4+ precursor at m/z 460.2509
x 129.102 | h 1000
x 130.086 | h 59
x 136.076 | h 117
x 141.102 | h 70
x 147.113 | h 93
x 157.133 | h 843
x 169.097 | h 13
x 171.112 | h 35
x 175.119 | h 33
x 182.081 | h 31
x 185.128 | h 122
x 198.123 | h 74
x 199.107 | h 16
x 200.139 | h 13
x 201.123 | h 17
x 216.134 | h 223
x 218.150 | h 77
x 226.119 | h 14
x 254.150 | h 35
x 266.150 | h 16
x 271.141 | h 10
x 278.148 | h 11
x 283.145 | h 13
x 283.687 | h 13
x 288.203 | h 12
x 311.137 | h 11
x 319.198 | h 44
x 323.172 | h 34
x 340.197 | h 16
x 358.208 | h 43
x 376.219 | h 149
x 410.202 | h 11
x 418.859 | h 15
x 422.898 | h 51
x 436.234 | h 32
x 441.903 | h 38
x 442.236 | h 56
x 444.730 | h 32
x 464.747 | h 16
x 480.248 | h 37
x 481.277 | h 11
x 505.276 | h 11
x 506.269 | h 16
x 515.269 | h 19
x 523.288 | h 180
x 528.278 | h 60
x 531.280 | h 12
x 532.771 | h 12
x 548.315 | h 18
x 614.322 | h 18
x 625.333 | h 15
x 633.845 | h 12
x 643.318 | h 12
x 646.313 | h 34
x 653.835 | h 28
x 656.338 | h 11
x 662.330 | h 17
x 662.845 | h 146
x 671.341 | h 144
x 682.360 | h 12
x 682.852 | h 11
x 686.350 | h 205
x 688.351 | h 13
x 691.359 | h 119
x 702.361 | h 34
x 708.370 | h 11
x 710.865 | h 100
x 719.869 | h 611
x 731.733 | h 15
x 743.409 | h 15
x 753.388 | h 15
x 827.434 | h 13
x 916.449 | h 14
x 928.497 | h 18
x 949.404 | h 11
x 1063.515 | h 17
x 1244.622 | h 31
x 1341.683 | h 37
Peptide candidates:
- AISKPPAGSTK[GG]YFGTAK	99%
Formula: C83H132N22O25; Explained intensity: 80%; Taxon: Mus musculus
Assigned peaks: 147.113 [y1] | 218.150 [y2] | 319.198 [y3] | 376.219 [y4] | 523.288 [y5] | 686.350 [y6] | 464.747 [y7(2+)] | 515.269 [y8(2+)] | 1244.622 [y11] | 1341.683 [y12] | 671.341 [y12(2+)] | 719.869 [y13(2+)] | 480.248 [y13(3+)] | 827.434 [y15(2+)] | 185.128 [b2] | 129.102 [y1-H2O] | 130.086 [y1-NH3] | 200.139 [y2-H2O] | 201.123 [y2-NH3] | 358.208 [y4-H2O] | 505.276 [y5-H2O] | 710.865 [y13-H2O(2+)] | 254.150 [b3-H2O] | 157.133 [a2] | 141.102 [internal-PA-CO] | 169.097 [internal-PA] | 198.123 [internal-SK-H2O] | 216.134 [internal-SK] | 226.119 [internal-PAG] | 266.150 [internal-PPA] | 283.145 [internal-YF-CO] | 311.137 [internal-YF] | 323.172 [internal-PPAG] | 410.202 [internal-PPAGS] | 656.338 [internal-PAGSTK[GG]] | 136.076 [immonium Y]

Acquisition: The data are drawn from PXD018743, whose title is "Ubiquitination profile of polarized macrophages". The sample material stems from Mus musculus. The study profiles protein ubiquitination in mouse macrophages polarized by different stimuli. Macrophages treated with PBS (control), LPS (pro-inflammatory) or IL-4 (alternative stimulation) were subjected to ubiquitin-remnant (K-ε-GG) peptide enrichment and label-free LC-MS/MS, one run per condition. Conditions of this sample: material: macrophages; treatment: vehicle (PBS); extract: K-ε-GG ubiquitin remnant peptide enrichment. Proteins were proteolysed with trypsin. Instrument: Q Exactive; fragmentation: HCD.